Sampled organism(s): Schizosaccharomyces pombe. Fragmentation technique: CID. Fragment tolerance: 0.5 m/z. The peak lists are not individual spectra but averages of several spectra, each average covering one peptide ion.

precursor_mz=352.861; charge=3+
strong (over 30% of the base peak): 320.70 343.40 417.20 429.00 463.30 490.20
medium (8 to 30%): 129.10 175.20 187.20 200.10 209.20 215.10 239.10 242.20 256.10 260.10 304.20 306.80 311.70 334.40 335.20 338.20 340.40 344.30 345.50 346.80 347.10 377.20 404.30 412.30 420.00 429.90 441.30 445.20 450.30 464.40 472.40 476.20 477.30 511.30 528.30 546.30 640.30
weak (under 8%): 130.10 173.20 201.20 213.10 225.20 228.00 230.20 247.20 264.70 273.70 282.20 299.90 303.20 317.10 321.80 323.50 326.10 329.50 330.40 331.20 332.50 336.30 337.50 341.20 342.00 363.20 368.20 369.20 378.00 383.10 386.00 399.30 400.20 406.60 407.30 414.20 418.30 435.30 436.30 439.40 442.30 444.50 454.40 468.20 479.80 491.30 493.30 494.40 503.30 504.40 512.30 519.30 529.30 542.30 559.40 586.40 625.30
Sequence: AKPDVELER [99%]
Modified residues: none | Elemental formula: C45H77N13O16 | Matched intensity: 37%
Annotated peaks:
m/z 417.20: y3
m/z 320.70: b6²⁺
m/z 429.00: y7²⁺
m/z 304.20: y2
m/z 200.10: b2
m/z 377.20: b7²⁺
m/z 546.30: y4
m/z 511.30: b5
m/z 640.30: b6
m/z 256.10: b5²⁺
m/z 347.10: precursor-H2O³⁺
m/z 175.20: y1
m/z 412.30: b4
m/z 418.30: y3 M+1
m/z 512.30: b5 M+1